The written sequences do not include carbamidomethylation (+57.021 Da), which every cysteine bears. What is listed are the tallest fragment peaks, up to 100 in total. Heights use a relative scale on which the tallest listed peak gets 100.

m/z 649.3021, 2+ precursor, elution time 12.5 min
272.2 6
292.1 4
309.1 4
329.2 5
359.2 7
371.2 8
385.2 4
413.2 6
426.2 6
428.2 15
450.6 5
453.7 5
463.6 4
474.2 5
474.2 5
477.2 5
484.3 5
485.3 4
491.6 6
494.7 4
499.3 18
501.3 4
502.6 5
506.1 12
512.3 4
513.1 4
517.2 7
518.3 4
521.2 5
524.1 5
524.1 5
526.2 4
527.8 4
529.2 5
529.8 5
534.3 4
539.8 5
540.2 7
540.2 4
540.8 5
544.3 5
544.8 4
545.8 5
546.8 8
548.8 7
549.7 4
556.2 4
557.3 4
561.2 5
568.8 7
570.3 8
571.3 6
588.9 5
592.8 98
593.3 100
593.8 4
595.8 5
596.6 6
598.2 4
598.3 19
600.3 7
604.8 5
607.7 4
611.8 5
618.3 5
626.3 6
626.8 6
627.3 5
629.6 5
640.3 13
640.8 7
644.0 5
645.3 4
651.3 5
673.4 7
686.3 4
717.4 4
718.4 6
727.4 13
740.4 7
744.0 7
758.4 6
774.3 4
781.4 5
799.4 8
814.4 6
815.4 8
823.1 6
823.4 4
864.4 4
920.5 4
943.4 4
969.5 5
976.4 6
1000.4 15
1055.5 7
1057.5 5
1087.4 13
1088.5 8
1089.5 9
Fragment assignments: 371.2 = y4 | 428.2 = y5 | 484.3 = b5 | 499.3 = y6 | 592.8 = y13++ | 598.3 = y7 | 640.3 = precursor-H2O++ | 727.4 = y8 | 781.4 = b8-H2O | 799.4 = b8 | 814.4 = y9 | 943.4 = y10 | 1000.4 = y11 | 1055.5 = b12 | 1087.4 = y12 | 1088.5 = y12 13C
Peptide call: IPSGESEVAGGASH (near certain)
Mods: none
Monoisotopic mass: 1296.5946 Da
Cleavages seen: 11 of 13
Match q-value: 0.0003
Protein match: Synemin (SYNM, O15061)
Protein positions: 1075-1088
Precursor neutral mass: 1296.590 Da
Cleavage: one end was not made by the enzyme

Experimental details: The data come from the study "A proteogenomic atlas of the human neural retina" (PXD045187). The sample is from Homo sapiens. Sample details: material: neural retina; clinical group: healthy (no visual impairment). Protein digestion was performed with chymotrypsin. MS instrument: timsTOF Pro 2. Expect fragment mass errors of up to 0.5 m/z.